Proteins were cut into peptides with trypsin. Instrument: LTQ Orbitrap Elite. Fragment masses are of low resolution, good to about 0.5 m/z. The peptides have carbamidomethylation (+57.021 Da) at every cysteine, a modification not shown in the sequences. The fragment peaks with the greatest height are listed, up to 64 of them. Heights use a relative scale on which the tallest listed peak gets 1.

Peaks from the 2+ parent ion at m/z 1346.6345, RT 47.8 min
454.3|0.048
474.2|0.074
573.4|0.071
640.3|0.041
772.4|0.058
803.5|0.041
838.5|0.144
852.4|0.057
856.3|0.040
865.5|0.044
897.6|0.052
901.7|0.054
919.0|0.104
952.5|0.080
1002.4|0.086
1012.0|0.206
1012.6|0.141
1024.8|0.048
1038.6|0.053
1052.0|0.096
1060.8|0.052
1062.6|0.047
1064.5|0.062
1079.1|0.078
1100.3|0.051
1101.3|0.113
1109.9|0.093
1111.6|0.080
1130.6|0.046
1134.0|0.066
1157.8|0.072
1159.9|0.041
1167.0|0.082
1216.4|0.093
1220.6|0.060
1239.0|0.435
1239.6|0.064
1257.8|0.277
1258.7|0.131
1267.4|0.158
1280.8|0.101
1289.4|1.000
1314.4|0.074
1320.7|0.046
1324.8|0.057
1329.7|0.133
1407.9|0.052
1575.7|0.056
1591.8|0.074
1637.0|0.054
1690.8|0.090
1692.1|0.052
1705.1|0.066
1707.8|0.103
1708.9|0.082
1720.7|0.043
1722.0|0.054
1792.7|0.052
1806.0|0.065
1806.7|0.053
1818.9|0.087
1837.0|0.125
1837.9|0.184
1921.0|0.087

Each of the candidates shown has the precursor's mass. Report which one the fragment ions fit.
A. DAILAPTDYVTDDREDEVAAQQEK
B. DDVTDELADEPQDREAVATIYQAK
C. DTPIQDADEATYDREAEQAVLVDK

C fits best. A count of matched b and y ions gives 2 for A, 2 for B and 24 for C.

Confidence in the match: 0.99
Ion assignments: y4 = 474.2, y5 = 573.4, y7 = 772.4, b8-H2O = 838.5, b8 = 856.3, y8 = 901.7, y16^2+ = 919.0, y18^2+ = 1012.0, b10-H2O = 1038.6, b22^2+ = 1216.4, y22^2+ = 1239.0, y11-H2O = 1239.6, y11 = 1257.8, y11 M+1 = 1258.7, y23^2+ = 1289.4, b12 = 1320.7, b14 = 1591.8, y14 = 1637.0, y15-NH3 = 1690.8, y15 = 1707.8, y15 M+1 = 1708.9, b15 = 1720.7, y16-H2O = 1818.9, y16 = 1837.0, b17 = 1921.0